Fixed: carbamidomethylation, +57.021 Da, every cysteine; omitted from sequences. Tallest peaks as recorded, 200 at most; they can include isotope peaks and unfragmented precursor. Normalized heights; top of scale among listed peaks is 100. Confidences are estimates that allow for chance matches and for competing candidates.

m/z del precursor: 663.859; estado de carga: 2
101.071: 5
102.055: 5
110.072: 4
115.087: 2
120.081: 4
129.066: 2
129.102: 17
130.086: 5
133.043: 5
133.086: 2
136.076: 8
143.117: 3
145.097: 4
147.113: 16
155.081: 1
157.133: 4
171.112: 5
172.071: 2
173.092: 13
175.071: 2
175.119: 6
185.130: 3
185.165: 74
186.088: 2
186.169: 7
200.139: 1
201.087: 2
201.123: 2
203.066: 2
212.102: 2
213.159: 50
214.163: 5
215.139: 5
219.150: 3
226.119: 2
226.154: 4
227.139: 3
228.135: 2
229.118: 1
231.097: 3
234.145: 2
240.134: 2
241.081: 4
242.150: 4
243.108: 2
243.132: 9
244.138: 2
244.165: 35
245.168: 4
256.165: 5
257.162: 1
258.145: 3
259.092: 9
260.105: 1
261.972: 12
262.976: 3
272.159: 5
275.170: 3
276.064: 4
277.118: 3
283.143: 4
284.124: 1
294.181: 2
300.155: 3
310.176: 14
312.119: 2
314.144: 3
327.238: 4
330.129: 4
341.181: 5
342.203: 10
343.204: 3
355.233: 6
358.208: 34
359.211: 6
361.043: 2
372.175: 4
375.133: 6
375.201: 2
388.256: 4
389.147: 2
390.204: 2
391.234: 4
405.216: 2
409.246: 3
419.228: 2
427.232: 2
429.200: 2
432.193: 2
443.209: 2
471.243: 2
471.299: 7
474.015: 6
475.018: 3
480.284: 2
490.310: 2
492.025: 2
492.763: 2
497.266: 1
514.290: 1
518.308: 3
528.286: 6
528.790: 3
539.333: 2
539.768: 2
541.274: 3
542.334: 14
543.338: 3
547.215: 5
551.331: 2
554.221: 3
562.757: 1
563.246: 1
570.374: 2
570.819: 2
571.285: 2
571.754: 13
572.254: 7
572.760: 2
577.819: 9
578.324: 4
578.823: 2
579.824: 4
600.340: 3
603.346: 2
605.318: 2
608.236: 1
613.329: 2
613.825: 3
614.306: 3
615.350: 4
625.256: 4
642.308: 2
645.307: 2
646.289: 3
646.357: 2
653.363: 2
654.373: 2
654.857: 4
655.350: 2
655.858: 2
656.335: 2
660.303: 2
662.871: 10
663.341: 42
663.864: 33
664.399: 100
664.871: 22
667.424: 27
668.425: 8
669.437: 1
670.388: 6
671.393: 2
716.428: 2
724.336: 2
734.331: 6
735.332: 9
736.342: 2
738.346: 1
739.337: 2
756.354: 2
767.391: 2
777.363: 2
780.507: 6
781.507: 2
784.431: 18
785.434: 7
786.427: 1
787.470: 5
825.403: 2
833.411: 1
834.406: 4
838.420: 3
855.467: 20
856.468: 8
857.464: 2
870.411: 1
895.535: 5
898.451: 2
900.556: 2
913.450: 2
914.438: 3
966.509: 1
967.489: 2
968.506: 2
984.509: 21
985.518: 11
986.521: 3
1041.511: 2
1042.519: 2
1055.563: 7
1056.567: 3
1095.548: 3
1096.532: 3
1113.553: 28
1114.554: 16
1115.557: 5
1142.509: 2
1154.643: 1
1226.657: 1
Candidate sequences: {"VLEEANQAINPK selected as M+1": "very likely"}
Theoretical neutral mass: 1324.6987 Da
Backbone bonds with an ion: 10 of 11
Stretches of unproven order: A8-I9
Fragment assignments: 147.113 [y1], 244.165 [y2], 358.208 [y3], 542.334 [y5], 670.388 [y6], 784.431 [y7], 855.467 [y8], 984.509 [y9], 492.763 [y9++], 1113.553 [y10], 613.825 [y11++], 213.159 [b2], 342.203 [b3], 471.243 [b4], 968.506 [b9], 129.102 [y1-H2O], 130.086 [y1-NH3], 226.154 [y2-H2O], 227.139 [y2-NH3], 341.181 [y3-NH3], 653.363 [y6-NH3], 967.489 [y9-NH3], 1095.548 [y10-H2O], 1096.532 [y10-NH3], 185.165 [a2], 157.133 [int AI-CO], 185.130 [int AI], 186.088 [int AN], 200.139 [int IN-CO], 201.087 [int EA], 212.102 [int NP], 215.139 [int LE-CO], 228.135 [int IN], 231.097 [int EE-CO], 241.081 [int EE-H2O], 243.108 [int NQ], 243.132 [int LE], 259.092 [int EE], 312.119 [int EEA-H2O], 314.144 [int ANQ], 330.129 [int EEA], 372.175 [int LEE], 427.232 [int NQAI], 101.071 [immonium Q], 102.055 [immonium E], 186.169 [a2 iso1], 214.163 [b2 iso1], 244.138 [int LE iso1], 245.168 [y2 iso1], 343.204 [b3 iso1], 359.211 [y3 iso1], 543.338 [y5 iso1], 671.393 [y6 iso1], 785.434 [y7 iso1], 856.468 [y8 iso1], 857.464 [y8 iso2], 985.518 [y9 iso1], 986.521 [y9 iso2], 1114.554 [y10 iso1], 1115.557 [y10 iso2]
Further peaks fit a co-eluting peptide: TAVCDIPPRGLK, charge 2, m/z 663.86; its peaks: 173.092 [b2], 272.159 [b3], 432.193 [b4], 547.215 [b5], 570.374 [y5], 660.303 [b6], 667.424 [y6], 780.507 [y7], 895.535 [y8], 1055.563 [y9]

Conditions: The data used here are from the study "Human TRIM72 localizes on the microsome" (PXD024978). The sample originates from Homo sapiens. Streptactin affinity purification of 2xStrep-TRIM72 from HEK293T, Superose 6 SEC; microvesicle fraction lysed in SDS, FASP trypsin digest; nano-LC C18 Q Exactive top10 DDA; SEQUEST search of human UniProt. Recorded for this sample: strain: HEK293T; material: TRIM72-bound microvesicle fraction (size exclusion chromatography); genotype: overexpression of 2xStrep-tagged human TRIM72; time: 48 h after transfection; extract: streptactin affinity purification and size exclusion fraction, FASP digest. Proteins were proteolysed with trypsin. Note that the data were acquired on Q Exactive with HCD fragmentation.